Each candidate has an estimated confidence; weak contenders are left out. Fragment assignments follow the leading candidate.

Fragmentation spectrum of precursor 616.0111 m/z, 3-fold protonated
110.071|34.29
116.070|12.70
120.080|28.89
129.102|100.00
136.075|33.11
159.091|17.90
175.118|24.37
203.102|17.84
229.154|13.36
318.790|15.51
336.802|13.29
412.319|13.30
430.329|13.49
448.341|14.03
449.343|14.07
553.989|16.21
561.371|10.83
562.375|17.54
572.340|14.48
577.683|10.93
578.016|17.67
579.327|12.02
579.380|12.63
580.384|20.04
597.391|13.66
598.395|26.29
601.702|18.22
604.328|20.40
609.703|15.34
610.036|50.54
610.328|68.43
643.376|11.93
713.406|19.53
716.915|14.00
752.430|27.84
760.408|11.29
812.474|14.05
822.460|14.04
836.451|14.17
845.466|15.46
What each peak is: 175.118 y1 +R | 579.327 y10++ | 643.376 y11++ +K | 716.915 y12++ +F | 752.430 y13++ +A | 553.989 y14+++ +R | 760.408 b7 | 836.451 b15++ | 713.406 y6-NH3 | 812.474 y7-NH3 | 610.328 p-NH3+++ | 120.080 Imm-F | 159.091 Imm-W
Sequence: GERAFKAWAVARLSQR [90%]
Theoretical neutral mass: 1845.0122 Da | Intensity explained: 33% | Cleavages seen: 7 of 15 | Protein match: Albumin (ALB, P02768) | Protein's organism: Homo sapiens | Neutral mass: 1845.011 Da

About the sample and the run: Organism: Homo sapiens. HLA ligandomics of clear cell renal cell carcinoma tumors, paired non-tumor kidney tissue and benign tissues was used to find tumor-exclusive HLA-presented peptides. These were intersected with ccRCC-enriched pathway genes from transcriptomics to propose immunotherapy targets. Sample details: material: tumor tissue; clinical group: clear cell renal cell carcinoma; extract: HLA class II peptides (Tü39 and L243 immunoprecipitation). The peptides were measured without protease digestion. MS instrument: LTQ Orbitrap | fragmentation: HCD.